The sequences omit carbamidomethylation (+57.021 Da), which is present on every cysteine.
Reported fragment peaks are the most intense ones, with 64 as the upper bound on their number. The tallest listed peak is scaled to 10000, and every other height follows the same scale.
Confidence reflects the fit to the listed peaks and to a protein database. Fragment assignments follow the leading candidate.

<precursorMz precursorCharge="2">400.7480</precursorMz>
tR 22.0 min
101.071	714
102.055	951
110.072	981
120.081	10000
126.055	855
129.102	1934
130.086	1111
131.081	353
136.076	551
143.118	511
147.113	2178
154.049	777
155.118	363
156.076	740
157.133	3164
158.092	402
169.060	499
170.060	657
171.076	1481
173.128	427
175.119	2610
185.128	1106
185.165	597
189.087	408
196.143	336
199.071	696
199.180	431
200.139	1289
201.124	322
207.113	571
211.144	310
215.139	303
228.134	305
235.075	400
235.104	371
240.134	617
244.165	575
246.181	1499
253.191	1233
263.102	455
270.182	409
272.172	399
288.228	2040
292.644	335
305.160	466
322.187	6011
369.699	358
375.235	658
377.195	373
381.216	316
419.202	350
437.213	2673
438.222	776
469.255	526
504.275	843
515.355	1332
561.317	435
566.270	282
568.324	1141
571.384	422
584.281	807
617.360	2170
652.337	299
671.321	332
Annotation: y1 (147.113), y2 (246.181), y5 (515.355), y1-H2O (129.102), y1-NH3 (130.086), b2-H2O (169.060), b4-H2O (381.216), a1 (102.055)
Putative IDs: {"EGVLGVVK": "90%"}
PTMs: none
Elemental formula: C36H65N9O11
Backbone bonds with an ion: 3 of 7
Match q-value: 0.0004
Precursor neutral mass: 799.481 Da
Order not fixed by the main ion series: E1-V3, L4-V6

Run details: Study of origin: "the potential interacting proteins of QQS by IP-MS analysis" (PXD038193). The sample was obtained from Arabidopsis thaliana. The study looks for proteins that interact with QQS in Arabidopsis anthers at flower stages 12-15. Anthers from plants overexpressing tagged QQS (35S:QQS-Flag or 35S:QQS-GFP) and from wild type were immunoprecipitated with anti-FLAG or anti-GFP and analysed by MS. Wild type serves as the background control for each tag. Recorded for this sample: material: anthers; time: flower stage 12-15; genotype: QQS overexpression (35S:QQS-GFP); extract: anti-GFP immunoprecipitation. Enzyme used for proteolysis: trypsin. MS instrument: LTQ | fragmentation: HCD.